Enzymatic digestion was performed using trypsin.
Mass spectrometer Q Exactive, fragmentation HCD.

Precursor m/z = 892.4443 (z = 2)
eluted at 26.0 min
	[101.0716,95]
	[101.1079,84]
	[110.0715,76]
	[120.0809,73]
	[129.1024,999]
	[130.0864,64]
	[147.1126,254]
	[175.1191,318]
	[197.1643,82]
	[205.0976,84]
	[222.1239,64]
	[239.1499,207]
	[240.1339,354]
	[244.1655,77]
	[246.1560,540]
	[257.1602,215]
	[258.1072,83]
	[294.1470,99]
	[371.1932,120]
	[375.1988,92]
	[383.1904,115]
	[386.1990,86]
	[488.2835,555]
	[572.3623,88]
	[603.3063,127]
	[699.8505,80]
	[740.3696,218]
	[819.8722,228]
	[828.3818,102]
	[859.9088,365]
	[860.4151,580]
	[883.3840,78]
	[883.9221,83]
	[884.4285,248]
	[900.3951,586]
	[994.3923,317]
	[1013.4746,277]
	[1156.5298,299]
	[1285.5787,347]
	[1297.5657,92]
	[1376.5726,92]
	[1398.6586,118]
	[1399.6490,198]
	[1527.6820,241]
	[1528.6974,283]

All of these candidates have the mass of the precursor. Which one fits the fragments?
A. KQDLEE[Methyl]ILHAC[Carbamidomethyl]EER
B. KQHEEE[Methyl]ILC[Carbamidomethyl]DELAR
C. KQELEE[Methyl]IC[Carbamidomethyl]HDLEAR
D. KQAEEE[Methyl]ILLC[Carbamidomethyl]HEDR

Candidate C. Series b and y, matched ions: 4 for A, 7 for B, 16 for C and 4 for D.

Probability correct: 0.85
Ions assigned:
y_1 +R: 175.1191
y_2 +A: 246.1560
y_3 +E: 375.1988
y_4 +L: 488.2835
y_5 +D: 603.3063
y_6 +H: 740.3696
y_7 +C[Carbamidomethyl]: 900.3951
y_8 +I: 1013.4746
y_9 +E[Methyl]: 1156.5298
y_10 +E: 1285.5787
y_11 +L: 1398.6586
y_11++: 699.8505
y_12 +E: 1527.6820
y_13++ +Q: 828.3818
b_2 +KQ: 257.1602
b_3 +E: 386.1990
y_7-NH3: 883.3840
y_13-NH3++: 819.8722
b_2-H2O: 239.1499
b_2-NH3: 240.1339
a_1: 101.1079
precursor-NH3++: 883.9221
internal QE: 258.1072
internal QEL: 371.1932
imm(Q): 101.0716
imm(H): 110.0715
y_12 M+1: 1528.6974